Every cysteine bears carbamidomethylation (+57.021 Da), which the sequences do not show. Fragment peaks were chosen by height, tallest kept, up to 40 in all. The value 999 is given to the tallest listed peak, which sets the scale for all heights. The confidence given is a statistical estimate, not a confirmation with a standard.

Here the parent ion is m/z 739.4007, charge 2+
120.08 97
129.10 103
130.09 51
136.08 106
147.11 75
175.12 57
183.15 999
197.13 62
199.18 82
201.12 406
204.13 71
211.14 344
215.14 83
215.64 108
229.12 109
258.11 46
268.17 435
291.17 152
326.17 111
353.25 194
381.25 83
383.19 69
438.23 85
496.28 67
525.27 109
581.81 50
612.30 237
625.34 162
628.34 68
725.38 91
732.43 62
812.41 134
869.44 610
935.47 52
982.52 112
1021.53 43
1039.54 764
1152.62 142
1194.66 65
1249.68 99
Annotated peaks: imm(F) 120.08; y1-H2O 129.10; y1-NH3 130.09; y1 147.11; int. IP-CO 183.15; a2 201.12; y2 204.13; int. IP 211.14; b2 229.12; int. PIG 268.17; y3 291.17; b3 326.17; int. IPIG 381.25; b5 496.28; y5 525.27; y6 612.30; y13++ 625.34; y7 725.38; y8 812.41; y9 869.44; y10 982.52; y11-H2O 1021.53; y11 1039.54; y12 1152.62; y13 1249.68
Top candidate: DIPIGIGSISSFSGK - 0.99
Elemental formula: C66H108N16O22
Calculated monoisotopic mass: 1476.7824 Da
Precursor mass error: +3.0 ppm
Matched intensity: 83%
Bonds covered: 12 of 14
Organism: Echinococcus multilocularis
Precursor neutral mass: 1476.787 Da

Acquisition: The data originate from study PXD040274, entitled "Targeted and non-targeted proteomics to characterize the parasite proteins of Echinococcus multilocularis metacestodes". Taxonomy: Echinococcus multilocularis. Sample details: material: metacestode vesicle tissue; method: nanoLC C18, Q Exactive, data-dependent label-free. Digestion enzyme: trypsin. Fragmentation = HCD.